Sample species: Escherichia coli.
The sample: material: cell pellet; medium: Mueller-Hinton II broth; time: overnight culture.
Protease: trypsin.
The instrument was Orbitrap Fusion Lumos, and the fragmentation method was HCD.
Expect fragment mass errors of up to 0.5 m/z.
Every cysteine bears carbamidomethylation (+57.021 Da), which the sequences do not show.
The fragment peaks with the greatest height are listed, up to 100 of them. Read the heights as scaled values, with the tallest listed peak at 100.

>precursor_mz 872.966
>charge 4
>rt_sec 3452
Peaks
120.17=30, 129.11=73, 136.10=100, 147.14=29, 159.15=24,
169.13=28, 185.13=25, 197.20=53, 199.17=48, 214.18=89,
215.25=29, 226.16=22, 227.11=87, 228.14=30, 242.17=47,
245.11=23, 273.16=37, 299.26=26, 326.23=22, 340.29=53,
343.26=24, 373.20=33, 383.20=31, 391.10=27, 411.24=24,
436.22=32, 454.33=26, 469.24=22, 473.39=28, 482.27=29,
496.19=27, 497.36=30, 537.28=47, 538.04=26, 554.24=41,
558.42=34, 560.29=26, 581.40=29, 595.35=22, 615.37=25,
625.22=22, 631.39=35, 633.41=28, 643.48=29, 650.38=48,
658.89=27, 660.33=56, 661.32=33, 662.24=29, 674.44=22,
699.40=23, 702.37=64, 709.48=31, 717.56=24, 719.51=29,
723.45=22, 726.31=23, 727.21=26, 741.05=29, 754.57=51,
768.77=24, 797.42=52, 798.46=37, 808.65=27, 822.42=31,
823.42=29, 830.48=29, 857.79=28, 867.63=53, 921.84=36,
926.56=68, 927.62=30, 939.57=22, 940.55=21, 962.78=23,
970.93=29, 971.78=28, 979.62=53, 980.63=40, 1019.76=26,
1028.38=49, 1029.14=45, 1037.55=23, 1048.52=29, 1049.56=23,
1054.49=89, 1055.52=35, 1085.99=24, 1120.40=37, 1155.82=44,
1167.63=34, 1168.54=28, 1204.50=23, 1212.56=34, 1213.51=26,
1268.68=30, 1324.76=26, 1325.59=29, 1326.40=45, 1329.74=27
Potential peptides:
* QITGNYYPELAALNVENFKTDKPQPVNALLK: firm
Modifications: none
Elemental formula: C159H250N40O48
Calculated monoisotopic mass: 3487.8351 Da
Bond coverage: 14 of 30
Source protein: Outer membrane protein TolC (tolC, P02930)
Residues: 206-236
Measured neutral mass: 3487.835 Da
Stretches of unproven order: Q1-I2, G4-Y7, P8-E9, A12-L13, E16-K22, P23-Q24, P25-V26, N27-A28
Marked peaks: Imm-Y = 136.10 | a2 = 214.18 | y1-H2O = 129.11 | y9 = 979.62 | y7 = 754.57 | y18 2+ = 1028.38 | b2 = 242.17 | y21 2+ = 1155.82 | y9 iso1 = 980.63 | y20 2+ = 1120.40 | y16 2+ = 921.84 | y5 = 558.42 | y22 2+ = 1212.56 | y3 = 373.20 | Imm-F = 120.17 | y1 = 147.14 | b9-H2O = 1048.52 | y24 2+ = 1325.59 | y17 2+ = 970.93 | y22 3+ = 808.65 | b5-H2O = 496.19 | b3 = 343.26 | b9-H2O iso1 = 1049.56 | b3-NH3 = 326.23